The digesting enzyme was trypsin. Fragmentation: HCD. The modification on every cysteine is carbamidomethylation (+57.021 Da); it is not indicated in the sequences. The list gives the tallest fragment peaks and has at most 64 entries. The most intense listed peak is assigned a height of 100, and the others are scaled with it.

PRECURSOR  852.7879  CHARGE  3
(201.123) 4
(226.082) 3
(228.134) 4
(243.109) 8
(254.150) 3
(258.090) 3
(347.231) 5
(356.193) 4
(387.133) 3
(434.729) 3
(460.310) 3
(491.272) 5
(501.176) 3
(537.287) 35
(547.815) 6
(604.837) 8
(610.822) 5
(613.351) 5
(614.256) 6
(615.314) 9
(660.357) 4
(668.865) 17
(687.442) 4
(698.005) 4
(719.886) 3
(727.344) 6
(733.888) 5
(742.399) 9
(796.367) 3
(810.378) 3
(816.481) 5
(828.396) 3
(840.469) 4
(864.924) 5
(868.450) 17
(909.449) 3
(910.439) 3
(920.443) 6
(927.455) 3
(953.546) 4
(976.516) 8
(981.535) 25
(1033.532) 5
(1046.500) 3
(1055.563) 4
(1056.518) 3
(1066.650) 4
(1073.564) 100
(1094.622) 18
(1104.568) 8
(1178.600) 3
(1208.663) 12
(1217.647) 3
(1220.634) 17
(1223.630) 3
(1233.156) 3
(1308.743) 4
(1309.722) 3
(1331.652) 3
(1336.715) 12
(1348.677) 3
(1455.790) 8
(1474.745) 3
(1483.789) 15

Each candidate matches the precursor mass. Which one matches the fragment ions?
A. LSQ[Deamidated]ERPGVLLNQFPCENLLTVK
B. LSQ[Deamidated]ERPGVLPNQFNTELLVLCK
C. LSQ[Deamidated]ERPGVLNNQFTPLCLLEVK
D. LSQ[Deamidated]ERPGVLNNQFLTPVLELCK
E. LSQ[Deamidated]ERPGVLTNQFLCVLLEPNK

A - LSQ[Deamidated]ERPGVLLNQFPCENLLTVK. b and y ions matched: 23 for A, 7 for B, 7 for C, 7 for D and 8 for E.

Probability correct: 0.99
Assigned peaks: y3 = 347.231, y4 = 460.310, y6 = 687.442, y7 = 816.481, y8 = 976.516, y9 = 1073.564, y9(2+) = 537.287, y10 = 1220.634, y10(2+) = 610.822, b2 = 201.123, b5 = 615.314, b8 = 868.450, b8(2+) = 434.729, b9 = 981.535, b9(2+) = 491.272, b10 = 1094.622, b10(2+) = 547.815, b11 = 1208.663, b11(2+) = 604.837, b12 = 1336.715, b12(2+) = 668.865, b13 = 1483.789, b13(2+) = 742.399, y9-H2O = 1055.563, b12-NH3(2+) = 660.357, b13-NH3(2+) = 733.888, a9 = 953.546, a13 = 1455.790, internal LN = 228.134, internal NQ = 243.109, internal PGV = 254.150, internal PC = 258.090, internal LNQ = 356.193, internal PCE = 387.133, internal PCEN = 501.176, internal PCENL = 614.256, internal PCENLL = 727.344